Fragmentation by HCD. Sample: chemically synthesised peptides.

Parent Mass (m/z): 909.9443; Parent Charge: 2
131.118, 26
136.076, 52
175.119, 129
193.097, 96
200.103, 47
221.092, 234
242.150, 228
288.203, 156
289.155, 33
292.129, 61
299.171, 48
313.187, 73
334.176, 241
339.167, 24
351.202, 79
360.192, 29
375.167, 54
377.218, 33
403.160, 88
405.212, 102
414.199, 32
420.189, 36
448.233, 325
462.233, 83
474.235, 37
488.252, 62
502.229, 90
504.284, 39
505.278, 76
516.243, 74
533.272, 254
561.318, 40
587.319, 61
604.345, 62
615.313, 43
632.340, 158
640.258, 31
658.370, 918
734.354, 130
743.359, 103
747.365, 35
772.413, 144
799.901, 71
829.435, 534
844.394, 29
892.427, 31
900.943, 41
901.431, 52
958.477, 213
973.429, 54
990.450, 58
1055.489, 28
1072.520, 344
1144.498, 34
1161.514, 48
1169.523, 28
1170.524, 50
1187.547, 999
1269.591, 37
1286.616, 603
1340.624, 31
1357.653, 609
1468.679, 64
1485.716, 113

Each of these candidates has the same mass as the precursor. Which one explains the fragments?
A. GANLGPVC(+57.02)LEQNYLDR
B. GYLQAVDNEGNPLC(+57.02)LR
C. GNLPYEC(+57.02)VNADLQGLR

B.

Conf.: confident, 99%
Annotated peaks: immonium Y (136.076) | y1 (175.119) | a2 (193.097) | int QA (200.103) | b2 (221.092) | int LQ (242.150) | y2 (288.203) | int QAV (299.171) | int LQA (313.187) | b3 (334.176) | int YLQ (405.212) | int QAVD (414.199) | y3 (448.233) | b4 (462.233) | a5 (505.278) | b5-NH3 (516.243) | b5 (533.272) | y4 (561.318) | a6 (604.345) | b6-NH3 (615.313) | b6 (632.340) | y5 (658.370) | y13-H2O(2+) (734.354) | y13(2+) (743.359) | b7 (747.365) | y6 (772.413) | y14(2+) (799.901) | y7 (829.435) | precursor-H2O(2+) (900.943) | precursor-NH3(2+) (901.431) | y8 (958.477) | b9-NH3 (973.429) | b9 (990.450) | y9-NH3 (1055.489) | y9 (1072.520) | b11-NH3 (1144.498) | b11 (1161.514) | y10-NH3 (1170.524) | y10 (1187.547) | y11-NH3 (1269.591) | y11 (1286.616) | y12-NH3 (1340.624) | y12 (1357.653) | y13-NH3 (1468.679) | y13 (1485.716)